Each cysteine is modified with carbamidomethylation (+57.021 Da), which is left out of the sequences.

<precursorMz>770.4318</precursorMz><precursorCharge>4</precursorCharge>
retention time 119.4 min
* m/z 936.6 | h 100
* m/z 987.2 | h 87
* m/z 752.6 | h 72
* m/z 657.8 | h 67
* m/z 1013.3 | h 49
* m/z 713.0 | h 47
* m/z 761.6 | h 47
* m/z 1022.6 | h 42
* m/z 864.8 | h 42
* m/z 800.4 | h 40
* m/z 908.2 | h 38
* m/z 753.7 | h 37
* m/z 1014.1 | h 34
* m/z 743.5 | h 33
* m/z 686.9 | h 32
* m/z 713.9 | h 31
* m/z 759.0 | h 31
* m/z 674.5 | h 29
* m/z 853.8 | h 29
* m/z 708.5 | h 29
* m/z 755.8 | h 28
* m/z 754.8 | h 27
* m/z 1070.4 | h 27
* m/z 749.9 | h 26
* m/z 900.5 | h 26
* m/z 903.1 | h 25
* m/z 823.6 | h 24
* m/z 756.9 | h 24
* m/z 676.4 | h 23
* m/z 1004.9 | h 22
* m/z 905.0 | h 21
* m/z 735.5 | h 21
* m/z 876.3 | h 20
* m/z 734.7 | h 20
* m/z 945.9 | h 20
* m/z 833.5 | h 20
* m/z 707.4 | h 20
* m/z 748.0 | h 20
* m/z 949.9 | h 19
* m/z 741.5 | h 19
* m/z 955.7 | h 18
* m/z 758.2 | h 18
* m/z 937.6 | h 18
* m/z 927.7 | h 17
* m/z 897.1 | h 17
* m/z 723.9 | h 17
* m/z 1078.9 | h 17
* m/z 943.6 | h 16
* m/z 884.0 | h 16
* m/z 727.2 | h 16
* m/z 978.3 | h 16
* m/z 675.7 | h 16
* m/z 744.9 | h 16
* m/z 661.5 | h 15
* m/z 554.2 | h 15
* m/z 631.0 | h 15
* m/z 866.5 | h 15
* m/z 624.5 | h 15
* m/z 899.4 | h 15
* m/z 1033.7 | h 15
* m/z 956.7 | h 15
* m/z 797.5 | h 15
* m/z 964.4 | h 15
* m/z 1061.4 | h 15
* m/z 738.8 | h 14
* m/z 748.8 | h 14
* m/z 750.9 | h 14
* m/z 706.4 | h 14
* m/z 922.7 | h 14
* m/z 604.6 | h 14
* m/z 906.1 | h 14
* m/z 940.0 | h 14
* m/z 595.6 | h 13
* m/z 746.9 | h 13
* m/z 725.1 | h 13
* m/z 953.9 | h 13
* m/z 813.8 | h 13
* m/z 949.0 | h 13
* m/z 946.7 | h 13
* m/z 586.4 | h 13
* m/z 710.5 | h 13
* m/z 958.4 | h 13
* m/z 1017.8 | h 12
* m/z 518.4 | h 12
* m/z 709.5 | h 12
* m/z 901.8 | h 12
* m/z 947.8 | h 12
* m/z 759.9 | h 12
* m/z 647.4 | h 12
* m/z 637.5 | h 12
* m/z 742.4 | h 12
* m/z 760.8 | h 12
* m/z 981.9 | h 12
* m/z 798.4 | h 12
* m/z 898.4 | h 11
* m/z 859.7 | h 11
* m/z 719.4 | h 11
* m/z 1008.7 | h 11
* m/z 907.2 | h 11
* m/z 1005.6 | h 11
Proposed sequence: VIKQPSVAVIATGSELLDVNDVLEDGKIR 90%
Mods: none
Molecular formula: C135H232N36O45
Intensity explained: 25%
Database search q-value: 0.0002
From protein: Molybdopterin molybdenumtransferase (moeA, P65407)
Protein's organism: Staphylococcus aureus
Neutral mass: 3077.698 Da
Peak identities: 686.9 is y12^2, 743.5 is y13^2, 752.6 is b7, 753.7 is b7 iso1, 800.4 is y14^2, 823.6 is b8, 864.8 is y15^2, 908.2 is y16^2, 936.6 is y17^2, 987.2 is y18^2, 1022.6 is y19^2

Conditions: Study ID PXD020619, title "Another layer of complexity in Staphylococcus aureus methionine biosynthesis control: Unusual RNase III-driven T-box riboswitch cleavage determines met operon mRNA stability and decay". Organism(s): Staphylococcus aureus subsp. aureus str. Newman. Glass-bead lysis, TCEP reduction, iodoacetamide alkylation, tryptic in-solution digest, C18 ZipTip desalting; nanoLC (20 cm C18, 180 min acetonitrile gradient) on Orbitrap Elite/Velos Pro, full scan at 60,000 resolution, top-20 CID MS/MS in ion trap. Digestion was done with trypsin. Which fragmentation method? CID. Low-resolution MS/MS; allow 0.5 m/z on fragment masses.